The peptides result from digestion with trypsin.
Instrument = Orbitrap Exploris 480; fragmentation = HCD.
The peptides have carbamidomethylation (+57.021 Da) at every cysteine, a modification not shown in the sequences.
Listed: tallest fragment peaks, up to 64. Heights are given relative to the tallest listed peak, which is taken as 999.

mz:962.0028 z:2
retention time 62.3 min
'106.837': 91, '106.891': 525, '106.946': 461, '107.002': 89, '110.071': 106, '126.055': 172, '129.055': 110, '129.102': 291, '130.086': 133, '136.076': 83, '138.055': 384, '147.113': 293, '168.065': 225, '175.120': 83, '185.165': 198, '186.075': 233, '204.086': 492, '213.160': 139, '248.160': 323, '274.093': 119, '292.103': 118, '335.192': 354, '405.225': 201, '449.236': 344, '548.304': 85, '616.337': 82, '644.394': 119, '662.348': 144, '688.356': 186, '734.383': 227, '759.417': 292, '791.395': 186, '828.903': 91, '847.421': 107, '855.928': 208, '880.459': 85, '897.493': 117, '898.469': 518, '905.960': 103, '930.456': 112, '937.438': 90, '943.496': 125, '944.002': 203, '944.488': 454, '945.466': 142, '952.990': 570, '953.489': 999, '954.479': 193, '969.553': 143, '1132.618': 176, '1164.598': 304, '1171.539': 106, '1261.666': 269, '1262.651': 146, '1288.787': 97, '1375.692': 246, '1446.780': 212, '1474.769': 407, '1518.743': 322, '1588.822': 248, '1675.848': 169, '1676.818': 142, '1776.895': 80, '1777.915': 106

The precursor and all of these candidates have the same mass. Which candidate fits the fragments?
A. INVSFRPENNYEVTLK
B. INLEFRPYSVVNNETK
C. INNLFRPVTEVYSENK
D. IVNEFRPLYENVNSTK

IVNEFRPLYENVNSTK, labeled D. Matches among the b and y ions: 3 for A, 4 for B, 3 for C and 21 for D.

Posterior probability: 99%
Fragment assignments: 953.49 is precursor-NH3 2+; 952.99 is precursor-H2O 2+; 1474.77 is b12; 335.19 is y3; 449.24 is y4; 248.16 is y2; 1164.60 is y10; 147.11 is y1; 759.42 is b6; 129.10 is y1-H2O; 1261.67 is b10; 1588.82 is b13; 1375.69 is b11; 734.38 is y12 2+; 1446.78 is a12; 855.93 is y14 2+; 185.17 is a2; 688.36 is b11 2+; 791.40 is y7; 1132.62 is b9; 1675.85 is b14; 662.35 is y6; 969.55 is b8; 213.16 is b2; 130.09 is y1-NH3; 847.42 is y14-NH3 2+; 937.44 is y8-NH3; 548.30 is y5; 136.08 is immonium Y; 1776.90 is b15